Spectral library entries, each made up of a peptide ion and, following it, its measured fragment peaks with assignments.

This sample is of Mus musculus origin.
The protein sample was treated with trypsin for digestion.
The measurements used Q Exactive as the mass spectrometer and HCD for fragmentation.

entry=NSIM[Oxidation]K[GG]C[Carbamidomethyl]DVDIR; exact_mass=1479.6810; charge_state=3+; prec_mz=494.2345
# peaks
[110.071,50]
[115.050,121]
[116.016,24]
[120.081,60]
[129.065,49]
[129.102,77]
[133.043,76] = immonium C(cam)
[141.102,53]
[155.117,44]
[157.060,96]
[166.086,69]
[173.128,126] = int SI-CO
[174.087,170] = a2
[175.119,148] = y1
[180.101,28]
[183.112,28] = int SI-H2O
[200.139,54]
[201.123,53] = int SI
[202.082,117] = b2
[232.140,27]
[271.177,25] = y2-NH3
[288.203,1000] = y2
[315.165,28] = b3
[390.179,25] = int M[Oxidation]K[GG]
[397.718,46]
[403.229,278] = y3
[418.202,50]
[465.295,60]
[502.299,172] = y4
[510.249,66] = y7 2+
[551.767,84] = y8-CH4SO 2+
[583.766,163] = y8 2+
[617.326,243] = y5
[631.371,41]
[640.306,54] = y9 2+
[656.815,42]
[731.922,39]
[777.354,214] = y6
[1019.488,86] = y7
[1029.469,43]
Conf.: 0.99

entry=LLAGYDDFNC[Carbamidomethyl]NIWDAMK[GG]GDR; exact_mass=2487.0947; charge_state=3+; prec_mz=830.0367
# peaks
[173.128,40]
[175.119,212] = y1
[199.180,851] = a2
[201.124,35]
[227.175,574] = b2
[242.149,45] = int LAG
[251.149,64]
[275.082,39] = int NC[Carbamidomethyl]
[298.212,44] = b3
[347.166,344] = y3
[389.122,37] = int NC[Carbamidomethyl]N
[407.155,43] = int AGYD
[522.181,43]
[546.744,69] = y8 2+
[589.305,219] = y4
[596.820,39]
[638.327,40]
[720.348,205] = y5
[731.247,50]
[748.344,43] = b7
[785.435,39]
[791.381,408] = y6
[793.400,40]
[824.433,40]
[875.465,44]
[906.408,588] = y7
[952.125,41]
[978.469,41]
[1022.487,50]
[1092.489,1000] = y8
[1151.561,44]
[1205.564,163] = y9
[1206.603,63]
[1223.606,49]
[1224.593,51]
[1275.659,66]
[1319.597,61]
[1320.604,62]
[1479.646,124] = y11
[1593.710,60]
Conf.: 0.99